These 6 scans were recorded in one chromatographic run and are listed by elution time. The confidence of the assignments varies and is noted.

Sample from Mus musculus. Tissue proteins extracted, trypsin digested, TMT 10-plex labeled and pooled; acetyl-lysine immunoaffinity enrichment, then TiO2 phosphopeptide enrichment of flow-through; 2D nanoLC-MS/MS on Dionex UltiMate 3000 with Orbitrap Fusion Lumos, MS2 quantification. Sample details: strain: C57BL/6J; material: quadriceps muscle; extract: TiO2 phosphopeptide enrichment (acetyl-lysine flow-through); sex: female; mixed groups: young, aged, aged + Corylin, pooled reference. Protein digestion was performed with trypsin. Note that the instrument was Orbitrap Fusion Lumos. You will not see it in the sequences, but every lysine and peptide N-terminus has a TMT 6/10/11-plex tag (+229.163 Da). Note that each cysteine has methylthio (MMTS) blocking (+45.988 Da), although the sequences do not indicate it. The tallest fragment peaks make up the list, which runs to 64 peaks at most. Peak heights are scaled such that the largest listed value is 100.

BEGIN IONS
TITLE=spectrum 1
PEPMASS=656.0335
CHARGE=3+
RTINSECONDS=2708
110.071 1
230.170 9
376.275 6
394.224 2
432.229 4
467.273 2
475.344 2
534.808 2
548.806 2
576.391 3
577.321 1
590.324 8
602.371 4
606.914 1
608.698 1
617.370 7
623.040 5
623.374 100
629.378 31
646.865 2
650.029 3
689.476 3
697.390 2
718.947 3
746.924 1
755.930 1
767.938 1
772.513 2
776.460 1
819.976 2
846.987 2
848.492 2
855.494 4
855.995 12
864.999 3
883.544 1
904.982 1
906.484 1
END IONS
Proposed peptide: SDSGKYT[Phospho]LTVK (almost certain)
Precursor error: -0.3 ppm; Explained intensity: 64%; Order not fixed by the main ion series: S1-D2, S3-K5
Fragment ions:
y1+ +K	376.275
y2+ +V	475.344
y3+ +T	576.391
y4+ +L	689.476
y9++	767.938
b2+ +SD	432.229
b5++ +SGK	467.273
b6++ +Y	548.806
y5-H3PO4+	772.513
y9-H3PO4++	718.947
y10-H3PO4++	776.460
b7-H3PO4++	590.324
b8-H3PO4++	646.865
b9-H3PO4++	697.390
b10-H3PO4++	746.924
p-H3PO4+++	623.374
p-H2O+++	650.029
intact tag	230.170

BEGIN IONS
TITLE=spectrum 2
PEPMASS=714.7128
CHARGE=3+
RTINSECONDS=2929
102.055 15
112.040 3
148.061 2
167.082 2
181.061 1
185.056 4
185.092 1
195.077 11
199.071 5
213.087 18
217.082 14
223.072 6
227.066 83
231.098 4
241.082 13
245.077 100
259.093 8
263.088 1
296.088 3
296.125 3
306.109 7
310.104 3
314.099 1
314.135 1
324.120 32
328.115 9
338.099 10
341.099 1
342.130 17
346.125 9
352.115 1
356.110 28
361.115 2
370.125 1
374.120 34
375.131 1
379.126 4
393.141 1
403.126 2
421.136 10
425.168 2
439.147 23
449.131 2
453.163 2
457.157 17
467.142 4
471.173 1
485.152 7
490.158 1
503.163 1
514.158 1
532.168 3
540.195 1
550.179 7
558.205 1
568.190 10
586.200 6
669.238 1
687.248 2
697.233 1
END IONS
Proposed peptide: RITSPLM[Oxidation]EPSS[Phospho]IEK (less likely) or RITSPLM[Oxidation]EPS[Phospho]SIEK (less likely) or APSRGARPRGCANGSRPR at M+1 (less likely) or RITS[Phospho]PLM[Oxidation]EPSSIEK (less likely)
Fragment ions, taking the likeliest candidate:
immonium E	102.055

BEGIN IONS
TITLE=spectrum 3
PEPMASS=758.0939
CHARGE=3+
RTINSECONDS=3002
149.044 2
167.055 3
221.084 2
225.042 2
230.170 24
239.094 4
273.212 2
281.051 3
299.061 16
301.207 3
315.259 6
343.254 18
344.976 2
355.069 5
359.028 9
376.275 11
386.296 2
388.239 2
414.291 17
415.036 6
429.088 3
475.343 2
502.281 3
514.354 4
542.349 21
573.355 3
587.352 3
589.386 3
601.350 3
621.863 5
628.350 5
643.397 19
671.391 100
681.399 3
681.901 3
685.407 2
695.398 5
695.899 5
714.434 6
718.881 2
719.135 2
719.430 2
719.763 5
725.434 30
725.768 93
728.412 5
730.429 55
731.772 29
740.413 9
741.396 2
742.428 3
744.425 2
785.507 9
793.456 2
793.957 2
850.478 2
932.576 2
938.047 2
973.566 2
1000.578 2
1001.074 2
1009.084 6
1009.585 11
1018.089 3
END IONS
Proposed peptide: ASNVAGSKS[Phospho]FPVNVK (more likely than not) or ASNVAGS[Phospho]KSFPVNVK (less likely)
Too few site-determining ions to place the modification firmly.
Fragment ions, taking the likeliest candidate:
y1+ +K	376.275
y2+ +V	475.343
y3+ +N	589.386
y5+ +PV	785.507
y6+ +F	932.576
b1+ +A	301.207
b2+ +S	388.239
b3+ +N	502.281
b4+ +V	601.350
b8++	587.352
b9-H3PO4++	621.863
b10-H3PO4++	695.398
b12-H3PO4++	793.456
b13-H3PO4++	850.478
a1+	273.212
a4+	573.355
p-H3PO4+++	725.434
intact tag	230.170
b10-H3PO4++ isotope	695.899
b12-H3PO4++ isotope	793.957

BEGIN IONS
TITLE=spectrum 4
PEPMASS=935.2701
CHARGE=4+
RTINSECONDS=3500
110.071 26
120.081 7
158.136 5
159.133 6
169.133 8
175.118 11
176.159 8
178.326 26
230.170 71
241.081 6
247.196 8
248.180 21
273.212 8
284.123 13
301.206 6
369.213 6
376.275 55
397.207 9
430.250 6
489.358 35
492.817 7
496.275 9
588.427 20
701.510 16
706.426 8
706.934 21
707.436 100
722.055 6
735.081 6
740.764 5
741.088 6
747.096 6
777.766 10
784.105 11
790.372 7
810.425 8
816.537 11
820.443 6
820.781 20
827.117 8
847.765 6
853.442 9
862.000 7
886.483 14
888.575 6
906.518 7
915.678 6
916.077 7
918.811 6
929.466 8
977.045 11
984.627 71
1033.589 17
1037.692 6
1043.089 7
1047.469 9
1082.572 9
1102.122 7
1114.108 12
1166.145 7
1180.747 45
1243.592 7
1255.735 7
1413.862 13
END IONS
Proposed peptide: AEKGEKT[Phospho]PPDTELHQEPVPADLVLK (almost certain)
Precursor error: +1.3 ppm; Explained intensity: 66%; Order not fixed by the main ion series: K3-T7, P8-L13, H14-Q15, P17-V18, P19-A20
Fragment ions:
y1+ +K	376.275
y2+ +L	489.358
y3+ +V	588.427
y4+ +L	701.510
y5+ +D	816.537
y7+ +PA	984.627
y7++	492.817
y9+ +PV	1180.747
y18++	1114.108
b1+ +A	301.206
b2+ +E	430.250
b13++	1082.572
b13+++	722.055
b15+++ +HQ	810.425
b16+++ +E	853.442
b18+++ +PV	918.811
b7-H3PO4+	1413.862
b7-H3PO4++	707.436
b10-H3PO4++	862.000
b12-H3PO4++	977.045
b13-H3PO4++	1033.589
b14-H3PO4++	1102.122
b15-H3PO4++	1166.145
a1+	273.212
internal PAD	284.123
internal PADL	397.207
internal PADLV	496.275
immonium H	110.071
intact tag	230.170

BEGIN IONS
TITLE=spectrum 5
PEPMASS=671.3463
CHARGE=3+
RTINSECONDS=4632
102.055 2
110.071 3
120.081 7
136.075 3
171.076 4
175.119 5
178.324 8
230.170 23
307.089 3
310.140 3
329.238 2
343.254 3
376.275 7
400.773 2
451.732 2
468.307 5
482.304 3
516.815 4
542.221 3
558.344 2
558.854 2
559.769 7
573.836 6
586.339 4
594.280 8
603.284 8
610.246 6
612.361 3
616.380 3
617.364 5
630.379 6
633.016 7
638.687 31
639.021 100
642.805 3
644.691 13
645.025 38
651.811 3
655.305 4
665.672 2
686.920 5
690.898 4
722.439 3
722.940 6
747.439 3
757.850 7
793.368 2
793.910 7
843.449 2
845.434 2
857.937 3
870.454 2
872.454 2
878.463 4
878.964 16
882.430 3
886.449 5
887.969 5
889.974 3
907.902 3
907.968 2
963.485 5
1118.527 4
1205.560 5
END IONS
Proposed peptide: VKNYS[Phospho]NLLAFCR (almost certain)
Precursor error: -1.0 ppm; Explained intensity: 25%; Order not fixed by the main ion series: K2-N3, N6-L7, A9-C11
Fragment ions:
y1+ +R	175.119
y4+ +AFC	542.221
y5+ +L	655.305
y7+ +NL	882.430
b1+ +V	329.238
b3++ +KN	400.773
b4++ +Y	482.304
y2-NH3+	307.089
b5-H3PO4++	516.815
b6-H3PO4++	573.836
b7-H3PO4++	630.379
b8-H3PO4++	686.920
b9-H3PO4++	722.439
p-H3PO4+++	638.687
p-NH3+++	665.672
immonium F	120.081
immonium Y	136.075
intact tag	230.170

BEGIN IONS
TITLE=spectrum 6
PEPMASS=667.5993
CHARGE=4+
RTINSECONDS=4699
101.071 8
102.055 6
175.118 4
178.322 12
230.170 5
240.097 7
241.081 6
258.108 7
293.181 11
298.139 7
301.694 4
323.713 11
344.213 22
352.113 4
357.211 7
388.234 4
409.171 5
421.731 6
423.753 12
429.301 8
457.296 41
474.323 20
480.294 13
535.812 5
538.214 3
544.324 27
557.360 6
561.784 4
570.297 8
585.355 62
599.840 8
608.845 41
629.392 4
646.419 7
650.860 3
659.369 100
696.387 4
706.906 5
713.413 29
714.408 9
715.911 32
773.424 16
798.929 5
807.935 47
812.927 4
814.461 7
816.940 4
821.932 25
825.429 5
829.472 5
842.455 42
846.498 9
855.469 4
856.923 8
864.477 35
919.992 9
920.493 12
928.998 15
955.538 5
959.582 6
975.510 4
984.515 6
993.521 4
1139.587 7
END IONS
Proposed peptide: NLQQEIS[Phospho]DLTEQIAEGGKR (almost certain)
Precursor error: -0.0 ppm; Explained intensity: 79%; Order not fixed by the main ion series: G16-K18
Fragment ions:
y1+ +R	175.118
y4+ +GGK	646.419
y4++	323.713
y5++ +E	388.234
y6+ +A	846.498
y6++	423.753
y7+ +I	959.582
y7++	480.294
y8++ +Q	544.324
y9++ +E	608.845
y10++ +T	659.369
y11++ +L	715.911
y12++ +D	773.424
y13++ +S[Phospho]	856.923
b1+ +N	344.213
b2+ +L	457.296
b3+ +Q	585.355
b4+ +Q	713.413
b5+ +E	842.455
b6+ +I	955.538
y4-NH3+	629.392
y6-NH3+	829.472
y8-NH3++	535.812
y9-H2O++	599.840
y10-NH3++	650.860
y11-H2O++	706.906
y13-H3PO4++	807.935
y14-H3PO4++	864.477
y15-H3PO4++	928.998
b4-NH3+	696.387
b5-NH3+	825.429
b8-H3PO4+	1139.587
a2+	429.301
a3+	557.360
a5+	814.461
internal QE-H2O	240.097
internal QE	258.108
immonium Q	101.071
immonium E	102.055
intact tag	230.170